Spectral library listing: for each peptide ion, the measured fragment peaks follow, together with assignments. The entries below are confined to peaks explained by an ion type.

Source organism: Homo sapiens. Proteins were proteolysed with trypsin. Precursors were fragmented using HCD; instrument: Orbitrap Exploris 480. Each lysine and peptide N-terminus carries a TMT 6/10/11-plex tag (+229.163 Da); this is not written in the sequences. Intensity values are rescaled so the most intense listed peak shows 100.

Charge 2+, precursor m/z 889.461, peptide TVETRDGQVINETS
(207.098 8) y2
(230.170 85) intact tag
(303.223 6) a1
(331.218 26) b1
(345.141 6) int. NET
(430.288 9) b2
(432.173 4) y4-H2O
(494.768 5) b7^2
(550.285 6) b8-NH3^2
(558.797 23) b8^2
(559.330 23) b3
(599.818 4) b9-NH3^2
(608.331 29) b9^2
(664.872 33) b10^2
(713.383 4) b11-NH3^2
(721.894 54) b11^2
(777.902 6) b12-NH3^2
(786.416 100) b12^2
(799.452 4) b5-NH3
(827.930 11) b13-H2O^2
(836.939 47) b13^2
(880.456 50) parent-H2O^2
(914.477 6) b6-NH3
(931.505 15) b6
(971.500 5) b7-NH3
(1099.557 13) b8-NH3
(1116.583 5) b8
(1187.662 8) a9
(1198.629 12) b9-NH3
(1215.656 8) b9
(1219.595 17) y11
(1300.741 8) a10
(1311.708 5) b10-NH3
(1328.733 11) b10
(1348.631 7) y12
(1447.704 11) y13
Assignment confidence: 99%